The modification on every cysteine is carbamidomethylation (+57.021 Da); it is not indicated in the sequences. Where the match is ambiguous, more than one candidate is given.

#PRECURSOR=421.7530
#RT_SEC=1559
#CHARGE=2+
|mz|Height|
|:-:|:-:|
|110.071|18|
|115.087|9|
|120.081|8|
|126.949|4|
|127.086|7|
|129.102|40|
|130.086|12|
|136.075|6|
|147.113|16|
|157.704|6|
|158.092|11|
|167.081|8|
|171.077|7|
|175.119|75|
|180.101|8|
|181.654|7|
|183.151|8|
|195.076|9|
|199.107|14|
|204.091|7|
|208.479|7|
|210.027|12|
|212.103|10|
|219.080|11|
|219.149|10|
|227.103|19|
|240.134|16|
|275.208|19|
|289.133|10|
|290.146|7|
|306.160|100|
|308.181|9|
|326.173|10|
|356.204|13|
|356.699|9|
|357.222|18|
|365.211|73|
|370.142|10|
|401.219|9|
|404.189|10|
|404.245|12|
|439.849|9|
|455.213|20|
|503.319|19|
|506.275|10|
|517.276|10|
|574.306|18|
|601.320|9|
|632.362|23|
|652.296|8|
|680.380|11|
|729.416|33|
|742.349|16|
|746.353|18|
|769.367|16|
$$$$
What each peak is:
129.102 y1-H2O
130.086 y1-NH3
147.113 y1
183.151 a2
275.208 y2
326.173 int(PEV)
356.204 y6-H2O 2+
356.699 y6-NH3 2+
365.211 y6 2+
455.213 int(PEVE)
503.319 y4
632.362 y5
729.416 y6
Ranking:
1. IPEVEKK: 99%
Modifications: none
Chemical formula: C38H67N9O12
Calculated monoisotopic mass: 841.4909 Da
Matched intensity: 33%
Cleavages seen: 5 of 6
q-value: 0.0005
Protein: Chaperone protein ClpB (clpB, P9WPD1)
Residues: 507-513
Taxon: Mycobacterium tuberculosis
Neutral mass: 841.491 Da

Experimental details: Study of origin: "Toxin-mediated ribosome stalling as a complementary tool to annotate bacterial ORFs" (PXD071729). Sample origin: Mycobacterium tuberculosis H37Rv. Proteins were proteolysed with trypsin. The mass spectrometer used for acquisition was Orbitrap Eclipse.